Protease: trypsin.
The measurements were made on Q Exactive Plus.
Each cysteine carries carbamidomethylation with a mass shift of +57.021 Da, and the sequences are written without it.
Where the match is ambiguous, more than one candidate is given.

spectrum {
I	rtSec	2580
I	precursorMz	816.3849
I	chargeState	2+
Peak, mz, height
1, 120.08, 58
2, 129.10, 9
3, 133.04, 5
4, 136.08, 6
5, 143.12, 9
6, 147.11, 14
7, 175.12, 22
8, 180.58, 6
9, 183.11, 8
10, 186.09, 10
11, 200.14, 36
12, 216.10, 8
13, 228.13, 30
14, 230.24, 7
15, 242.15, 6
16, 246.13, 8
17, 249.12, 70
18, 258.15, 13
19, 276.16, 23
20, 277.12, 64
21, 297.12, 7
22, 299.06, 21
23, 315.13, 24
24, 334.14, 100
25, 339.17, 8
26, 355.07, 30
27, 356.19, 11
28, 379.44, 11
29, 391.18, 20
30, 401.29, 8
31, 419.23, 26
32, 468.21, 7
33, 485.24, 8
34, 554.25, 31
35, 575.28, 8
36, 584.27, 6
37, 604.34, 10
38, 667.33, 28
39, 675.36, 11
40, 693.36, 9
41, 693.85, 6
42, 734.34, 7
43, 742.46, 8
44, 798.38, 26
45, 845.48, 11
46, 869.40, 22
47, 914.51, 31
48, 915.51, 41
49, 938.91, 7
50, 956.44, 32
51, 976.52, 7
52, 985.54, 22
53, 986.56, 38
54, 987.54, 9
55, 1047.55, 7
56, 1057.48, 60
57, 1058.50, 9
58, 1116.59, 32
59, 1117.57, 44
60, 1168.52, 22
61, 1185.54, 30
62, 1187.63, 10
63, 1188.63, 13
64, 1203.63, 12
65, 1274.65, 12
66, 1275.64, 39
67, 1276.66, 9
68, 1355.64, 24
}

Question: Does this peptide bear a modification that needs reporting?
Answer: Nope.

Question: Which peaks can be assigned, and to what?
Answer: 120.08 is immonium F; 129.10 is y1-H2O; 136.08 is immonium Y; 147.11 is y1; 242.15 is internal LQ; 249.12 is a2; 258.15 is y2-H2O; 276.16 is y2; 277.12 is b2; 334.14 is b3; 391.18 is y3; 554.25 is y4; 575.28 is b5; 584.27 is y10-H2O^2; 667.33 is y5; 734.34 is y13-NH3^2; 798.38 is y6; 869.40 is y7; 956.44 is y8; 1057.48 is y9; 1168.52 is y10-NH3; 1185.54 is y10; 1355.64 is y12

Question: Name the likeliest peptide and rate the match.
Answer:
#1 FEGLQTSAMLYDEK (secure, 99%)

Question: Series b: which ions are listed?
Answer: b2, b3 and b5.

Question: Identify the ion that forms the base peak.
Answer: m/z: 334.14 | Ion: b3 | Description: the first 3 residues (FEG), charge 1+

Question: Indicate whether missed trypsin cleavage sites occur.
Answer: No.